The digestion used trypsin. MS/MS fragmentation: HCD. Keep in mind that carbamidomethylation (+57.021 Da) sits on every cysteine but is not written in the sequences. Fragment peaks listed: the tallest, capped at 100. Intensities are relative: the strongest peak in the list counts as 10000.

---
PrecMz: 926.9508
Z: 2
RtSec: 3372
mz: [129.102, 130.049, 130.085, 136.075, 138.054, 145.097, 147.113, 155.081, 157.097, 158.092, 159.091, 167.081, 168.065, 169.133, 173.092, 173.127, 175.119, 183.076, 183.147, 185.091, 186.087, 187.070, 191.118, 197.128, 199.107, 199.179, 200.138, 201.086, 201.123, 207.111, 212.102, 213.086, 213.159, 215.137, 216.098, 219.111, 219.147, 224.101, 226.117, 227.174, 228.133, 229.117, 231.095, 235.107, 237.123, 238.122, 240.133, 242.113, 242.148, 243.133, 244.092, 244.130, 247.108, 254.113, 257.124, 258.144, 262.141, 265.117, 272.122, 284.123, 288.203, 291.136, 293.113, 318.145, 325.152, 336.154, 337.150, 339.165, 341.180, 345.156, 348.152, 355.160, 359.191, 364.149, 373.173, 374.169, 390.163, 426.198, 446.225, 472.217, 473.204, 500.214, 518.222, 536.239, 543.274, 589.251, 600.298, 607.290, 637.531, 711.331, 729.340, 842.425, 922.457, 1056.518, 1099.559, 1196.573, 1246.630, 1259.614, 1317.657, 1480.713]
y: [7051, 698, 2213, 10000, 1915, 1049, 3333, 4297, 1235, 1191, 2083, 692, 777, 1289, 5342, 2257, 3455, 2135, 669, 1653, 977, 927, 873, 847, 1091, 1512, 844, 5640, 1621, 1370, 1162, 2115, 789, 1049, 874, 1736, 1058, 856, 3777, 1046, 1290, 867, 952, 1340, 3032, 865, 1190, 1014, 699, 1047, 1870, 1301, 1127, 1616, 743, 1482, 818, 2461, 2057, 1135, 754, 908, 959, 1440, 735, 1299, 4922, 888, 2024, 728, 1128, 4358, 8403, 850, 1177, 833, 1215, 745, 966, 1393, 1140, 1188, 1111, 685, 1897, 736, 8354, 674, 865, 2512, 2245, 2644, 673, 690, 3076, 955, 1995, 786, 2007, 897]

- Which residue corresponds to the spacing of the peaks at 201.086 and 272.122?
  The two peaks differ by 71.036; this matches alanine (A), residue mass 71.037.

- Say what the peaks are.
  y1 +K = 147.113, y2 +D = 262.141, y3 +P = 359.191, y4 +S = 446.225, y5 +P = 543.274, y6 +G = 600.298, y7 +E = 729.340, y8 +L = 842.425, y11 +GSI = 1099.559, y12 +F = 1246.630, y13 +A = 1317.657, y14 +Y = 1480.713, b2 +EA = 201.086, b3 +A = 272.122, b4 +T = 373.173, b5 +Y = 536.239, y1-H2O = 129.102, y1-NH3 = 130.085, y3-H2O = 341.180, y7-H2O = 711.331, b2-H2O = 183.076, b3-H2O = 254.113, b4-H2O = 355.160, b5-H2O = 518.222, b6-H2O = 589.251, a2 = 173.092, a3 = 244.130, internal GP = 155.081, internal PS-CO = 157.097, internal PS-H2O = 167.081, internal SI-CO = 173.127, internal PS = 185.091, internal EG = 187.070, internal AF-CO = 191.118, internal IL-CO = 199.179, internal SI = 201.123, internal YA-CO = 207.111, internal PD = 213.086, internal LE-CO = 215.137, internal AF = 219.111, internal GPS-H2O = 224.101, internal IL = 227.174, internal YA = 235.107, internal TY-CO = 237.123, internal GSI-H2O = 240.133, internal GPS = 242.113, internal LE = 243.133, internal TY-H2O = 247.108, internal GSI = 258.144, internal TY = 265.117, internal EGP = 284.123, internal ATY-H2O = 318.145, internal ATY = 336.154, internal GPSP = 339.165, immonium Y = 136.075

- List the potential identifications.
  1. EAATYAFGSILEGPSPDK	almost certain, 99%

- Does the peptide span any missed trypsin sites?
  It has none.

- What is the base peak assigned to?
  The ion observed at m/z 136.075 is immonium Y. It represents the immonium ion of tyrosine.

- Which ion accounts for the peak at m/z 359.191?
  m/z 359.191 is labelled y3, which refers to the last 3 residues (PDK), charge 1+.

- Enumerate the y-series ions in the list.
  y1, y2, y3, y4, y5, y6, y7, y8, y11, y12, y13 and y14.